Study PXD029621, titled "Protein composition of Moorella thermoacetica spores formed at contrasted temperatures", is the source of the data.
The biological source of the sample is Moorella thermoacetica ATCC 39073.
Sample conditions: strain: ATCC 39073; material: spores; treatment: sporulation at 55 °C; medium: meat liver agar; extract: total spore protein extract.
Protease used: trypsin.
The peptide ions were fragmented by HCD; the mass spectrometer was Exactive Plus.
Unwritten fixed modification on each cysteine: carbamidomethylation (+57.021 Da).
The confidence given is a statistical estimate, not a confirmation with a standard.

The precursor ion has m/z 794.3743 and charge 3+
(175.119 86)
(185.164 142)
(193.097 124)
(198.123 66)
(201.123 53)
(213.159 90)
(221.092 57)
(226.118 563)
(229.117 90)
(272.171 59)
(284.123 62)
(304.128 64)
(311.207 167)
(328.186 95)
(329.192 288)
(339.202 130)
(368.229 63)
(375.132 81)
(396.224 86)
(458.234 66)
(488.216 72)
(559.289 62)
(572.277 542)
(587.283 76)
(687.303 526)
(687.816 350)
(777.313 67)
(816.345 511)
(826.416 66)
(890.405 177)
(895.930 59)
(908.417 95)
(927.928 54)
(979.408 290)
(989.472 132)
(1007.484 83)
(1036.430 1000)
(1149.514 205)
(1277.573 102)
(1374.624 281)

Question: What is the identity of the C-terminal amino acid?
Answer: Arginine (R).

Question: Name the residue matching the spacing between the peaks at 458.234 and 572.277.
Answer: The gap equals 114.043 and corresponds to asparagine (N), which has a residue mass of 114.043.

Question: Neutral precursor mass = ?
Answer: 2380.101 Da, obtained as 3 × (m/z − 1.00728).

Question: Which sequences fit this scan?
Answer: LVDCVGYTVPGALGYEDNEGPR
Conf.: 99%

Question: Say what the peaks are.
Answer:
ion	m/z
y1	175.119
y2	272.171
y3	329.192
y4	458.234
y5	572.277
y6	687.303
y7	816.345
y8	979.408
y9	1036.430
y10	1149.514
y12	1277.573
y13	1374.624
y13++	687.816
b2	213.159
b3	328.186
b4	488.216
b5	587.283
b8	908.417
b9	1007.484
b8-H2O	890.405
b9-H2O	989.472
a2	185.164
a5	559.289
int GY-CO	193.097
int TV	201.123
int GY	221.092
int PGA	226.118
int EGP	284.123
int PGAL	339.202
int VDC	375.132
int PGALG	396.224

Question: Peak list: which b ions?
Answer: b2, b3, b4, b5, b8 and b9.

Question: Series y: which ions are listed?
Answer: y1, y2, y3, y4, y5, y6, y7, y8, y9, y10, y12 and y13.

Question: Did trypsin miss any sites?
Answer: Zero.

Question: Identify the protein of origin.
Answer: Stage IV sporulation protein A (Moth_1319, Q2RIV7), residues 95 to 116; the same sequence is also encoded elsewhere (other genes: 1).